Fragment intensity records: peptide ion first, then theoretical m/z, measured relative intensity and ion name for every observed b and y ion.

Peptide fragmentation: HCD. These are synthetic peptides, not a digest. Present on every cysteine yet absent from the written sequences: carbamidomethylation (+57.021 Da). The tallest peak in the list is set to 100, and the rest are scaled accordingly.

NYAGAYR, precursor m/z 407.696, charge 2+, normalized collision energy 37
175.12 51 y(1)
278.11 9 b(2)
338.18 14 y(2)
349.15 4 b(3)
409.22 10 y(3)
466.24 90 y(4)
537.28 100 y(5)
700.34 6 y(6)

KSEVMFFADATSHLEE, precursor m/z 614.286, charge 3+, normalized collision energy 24
148.06 100 y(1)
277.10 10 y(2)
361.68 3 b(6)²⁺
390.19 5 y(3)
393.69 4 y(7)²⁺
435.21 11 b(7)²⁺
444.25 7 b(4)
470.73 9 b(8)²⁺
486.72 6 y(9)²⁺
527.25 7 y(4)
528.25 9 b(9)²⁺
560.25 6 y(10)²⁺
575.29 18 b(5)
715.33 24 y(6)
722.35 52 b(6)
726.33 10 b(13)²⁺
782.88 10 b(14)²⁺
786.36 18 y(7)
847.40 54 b(15)²⁺
869.42 27 b(7)
901.39 30 y(8)
940.46 10 b(8)
972.43 18 y(9)
1055.49 12 b(9)

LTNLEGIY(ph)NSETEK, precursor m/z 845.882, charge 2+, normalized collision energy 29
147.11 3 y(1)
215.14 7 b(2)
276.16 3 y(2)
329.18 29 b(3)
377.20 7 y(3)
442.27 12 b(4)
506.25 2 y(4)
560.73 4 y(9)²⁺
571.31 10 b(5)
593.28 7 y(5)
625.25 4 y(10)²⁺
628.33 3 b(6)
681.79 5 y(11)²⁺
707.32 8 y(6)
738.82 3 y(12)²⁺
741.41 2 b(7)
789.34 2 y(13)²⁺
950.35 38 y(7)
1063.43 12 y(8)
1120.46 100 y(9)
1249.50 30 y(10)
1362.58 14 y(11)
1476.63 6 y(12)

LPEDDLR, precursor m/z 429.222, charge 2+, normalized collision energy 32
175.12 10 y(1)
211.14 5 b(2)
288.20 82 y(2)
372.68 100 y(6)²⁺
403.23 9 y(3)
518.26 29 y(4)
570.24 3 b(5)
647.30 61 y(5)
744.35 46 y(6)

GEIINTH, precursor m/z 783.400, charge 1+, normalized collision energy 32
156.08 100 y(1)
187.07 14 b(2)
257.12 76 y(2)
300.16 69 b(3)
371.17 75 y(3)
413.24 12 b(4)
484.25 26 y(4)
597.34 9 y(5)
628.33 15 b(6)

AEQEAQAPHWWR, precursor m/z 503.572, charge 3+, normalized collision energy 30
175.12 11 y(1)
201.09 45 b(2)
329.15 27 b(3)
342.67 21 y(4)²⁺
361.20 20 y(2)
391.20 31 y(5)²⁺
426.72 23 y(6)²⁺
458.19 1 b(4)
490.75 11 y(7)²⁺
526.26 41 y(8)²⁺
547.28 31 y(3)
590.79 25 y(9)²⁺
654.82 10 y(10)²⁺
684.34 13 y(4)
781.39 100 y(5)
852.43 34 y(6)
980.48 12 y(7)
1051.52 16 y(8)
1180.56 4 y(9)

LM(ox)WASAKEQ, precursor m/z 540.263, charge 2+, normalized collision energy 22
147.08 8 y(1)
261.13 42 b(2)
276.12 2 y(2)
404.21 5 y(3)
410.20 3 y(7)²⁺
447.21 12 b(3)
467.23 2 b(8)²⁺
475.25 6 y(4)
483.72 11 y(8)²⁺
518.24 10 b(4)
562.28 22 y(5)
605.28 2 b(5)
633.32 24 y(6)
676.31 3 b(6)
804.41 2 b(7)
819.40 100 y(7)
933.45 8 b(8)
966.43 3 y(8)

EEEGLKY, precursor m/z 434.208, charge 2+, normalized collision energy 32
182.08 51 y(1)
259.09 7 b(2)
310.18 100 y(2)
423.26 11 y(3)
480.28 29 y(4)
609.32 20 y(5)
738.37 4 y(6)

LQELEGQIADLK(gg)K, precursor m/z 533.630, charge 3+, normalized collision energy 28
147.11 5 y(1)
242.15 22 b(2)
309.18 1 y(4)²⁺
344.70 10 y(5)²⁺
371.19 14 b(3)
389.25 12 y(2)
401.25 8 y(6)²⁺
484.28 11 b(4)
493.79 2 y(8)²⁺
502.33 16 y(3)
558.31 2 y(9)²⁺
613.32 17 b(5)
614.85 5 y(10)²⁺
617.36 53 y(4)
670.34 16 b(6)
679.37 12 y(11)²⁺
688.40 100 y(5)
798.40 49 b(7)
801.48 33 y(6)
911.48 8 b(8)
929.54 2 y(7)
986.56 7 y(8)
1097.55 2 b(10)
1115.61 2 y(9)

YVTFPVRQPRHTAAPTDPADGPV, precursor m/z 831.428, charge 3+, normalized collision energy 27
215.14 54 y(2)
263.14 3 b(2)
272.16 22 y(3)
364.19 1 b(3)
387.19 6 y(4)
555.28 17 y(6)
670.30 2 y(7)
777.42 7 b(13)²⁺
812.94 16 b(14)²⁺
868.40 3 y(9)
911.99 6 b(16)²⁺
969.50 100 b(17)²⁺
991.51 4 y(19)²⁺
1018.03 2 b(18)²⁺
1053.55 33 b(19)²⁺
1111.06 46 b(20)²⁺
1115.57 7 y(21)²⁺
1139.57 62 b(21)²⁺

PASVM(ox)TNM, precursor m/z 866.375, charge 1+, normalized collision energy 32
169.10 31 b(2)
256.13 100 b(3)
264.10 21 y(2)
355.20 64 b(4)
365.15 15 y(3)
502.23 54 b(5)
512.18 30 y(4)
603.28 11 b(6)
717.32 22 b(7)